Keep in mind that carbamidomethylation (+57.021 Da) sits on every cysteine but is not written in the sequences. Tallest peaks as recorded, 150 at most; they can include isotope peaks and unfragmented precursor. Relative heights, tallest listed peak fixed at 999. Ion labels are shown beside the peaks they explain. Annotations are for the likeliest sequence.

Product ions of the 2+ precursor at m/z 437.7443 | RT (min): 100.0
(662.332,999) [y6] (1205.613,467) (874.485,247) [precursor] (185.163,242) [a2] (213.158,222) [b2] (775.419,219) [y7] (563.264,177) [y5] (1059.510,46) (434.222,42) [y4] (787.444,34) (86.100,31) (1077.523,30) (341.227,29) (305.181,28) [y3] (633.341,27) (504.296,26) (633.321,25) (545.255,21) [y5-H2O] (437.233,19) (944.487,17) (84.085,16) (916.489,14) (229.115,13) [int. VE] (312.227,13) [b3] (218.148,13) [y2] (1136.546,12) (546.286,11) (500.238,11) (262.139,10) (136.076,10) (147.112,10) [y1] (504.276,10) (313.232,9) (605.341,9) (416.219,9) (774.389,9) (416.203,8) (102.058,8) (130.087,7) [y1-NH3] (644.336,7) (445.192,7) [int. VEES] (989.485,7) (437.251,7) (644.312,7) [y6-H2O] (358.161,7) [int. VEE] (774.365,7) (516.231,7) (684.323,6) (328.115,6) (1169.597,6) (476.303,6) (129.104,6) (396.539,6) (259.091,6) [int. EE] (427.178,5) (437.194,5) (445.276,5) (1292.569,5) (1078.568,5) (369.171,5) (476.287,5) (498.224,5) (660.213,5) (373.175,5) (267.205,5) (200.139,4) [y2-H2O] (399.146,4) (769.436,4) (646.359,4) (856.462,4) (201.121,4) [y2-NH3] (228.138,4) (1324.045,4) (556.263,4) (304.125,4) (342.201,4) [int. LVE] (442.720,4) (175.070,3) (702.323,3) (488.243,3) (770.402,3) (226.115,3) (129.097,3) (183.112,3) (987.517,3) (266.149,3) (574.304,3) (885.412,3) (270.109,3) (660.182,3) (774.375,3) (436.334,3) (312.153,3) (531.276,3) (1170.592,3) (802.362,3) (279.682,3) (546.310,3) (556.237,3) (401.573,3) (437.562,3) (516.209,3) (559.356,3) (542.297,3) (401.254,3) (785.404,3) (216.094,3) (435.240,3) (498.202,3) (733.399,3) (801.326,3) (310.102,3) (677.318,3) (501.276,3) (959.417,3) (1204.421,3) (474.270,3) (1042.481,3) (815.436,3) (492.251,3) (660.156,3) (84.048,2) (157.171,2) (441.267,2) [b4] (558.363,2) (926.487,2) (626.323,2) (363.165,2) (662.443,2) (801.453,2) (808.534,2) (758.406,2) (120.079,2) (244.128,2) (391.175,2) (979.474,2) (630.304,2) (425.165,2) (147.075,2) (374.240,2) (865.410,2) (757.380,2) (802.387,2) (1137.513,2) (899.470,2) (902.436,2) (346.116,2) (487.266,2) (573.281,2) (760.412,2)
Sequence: VLVEESAK
Posterior probability: 99%
Lower-ranked matches: none found
Modifications: none | Molecular formula: C38H67N9O14 | Share of listed intensity explained: 65% | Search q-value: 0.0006 | Protein: Phosphogluconate dehydratase (edd, P56111) | Residues: 256-263 | Protein's organism: Helicobacter pylori | Precursor neutral mass: 873.474 Da

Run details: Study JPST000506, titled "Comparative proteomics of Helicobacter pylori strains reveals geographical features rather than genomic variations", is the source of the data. Recorded for this sample: organism: Helicobacter pylori. Proteins were subjected to digestion with trypsin.